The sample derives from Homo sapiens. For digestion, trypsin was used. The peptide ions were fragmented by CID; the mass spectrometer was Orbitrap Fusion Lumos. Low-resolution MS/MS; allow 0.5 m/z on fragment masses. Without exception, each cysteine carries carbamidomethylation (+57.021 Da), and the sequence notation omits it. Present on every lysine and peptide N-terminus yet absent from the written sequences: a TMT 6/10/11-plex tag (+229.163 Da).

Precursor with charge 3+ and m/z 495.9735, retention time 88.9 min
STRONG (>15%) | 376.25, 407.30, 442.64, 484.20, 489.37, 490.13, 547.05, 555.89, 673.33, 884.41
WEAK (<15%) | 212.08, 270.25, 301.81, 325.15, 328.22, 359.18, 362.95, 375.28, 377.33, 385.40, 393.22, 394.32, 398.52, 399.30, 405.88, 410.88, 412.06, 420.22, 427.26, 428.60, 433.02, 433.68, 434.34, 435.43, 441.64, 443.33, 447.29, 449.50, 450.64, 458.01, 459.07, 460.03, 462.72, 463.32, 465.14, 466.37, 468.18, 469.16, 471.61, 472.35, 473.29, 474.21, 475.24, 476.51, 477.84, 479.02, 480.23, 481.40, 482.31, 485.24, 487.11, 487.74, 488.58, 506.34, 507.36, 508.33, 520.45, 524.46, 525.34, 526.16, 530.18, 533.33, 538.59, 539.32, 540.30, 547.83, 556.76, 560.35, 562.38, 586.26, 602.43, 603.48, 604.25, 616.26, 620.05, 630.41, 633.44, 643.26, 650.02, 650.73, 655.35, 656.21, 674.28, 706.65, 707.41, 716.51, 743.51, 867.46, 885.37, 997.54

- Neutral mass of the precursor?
  Multiplying (m/z − 1.00728) by 3 gives a neutral mass of 1484.899 Da.

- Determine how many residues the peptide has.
  9 residues.

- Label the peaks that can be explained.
  376.25  y1
377.33  y1 iso1
407.30  y5++
433.68  b6-H2O++
442.64  b6++
489.37  y2
547.05  b8-H2O++
555.89  b8++
586.26  b3
602.43  y3
603.48  y3 iso1
655.35  b4-H2O
656.21  b4-H2O iso1
673.33  b4
674.28  b4 iso1
716.51  y4
884.41  b6
885.37  b6 iso1
997.54  b7

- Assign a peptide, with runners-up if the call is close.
  EINSPNLLK, very high, 99%

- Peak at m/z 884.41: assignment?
  m/z 884.41 = b6; the first 6 residues (EINSPN), charge 1+.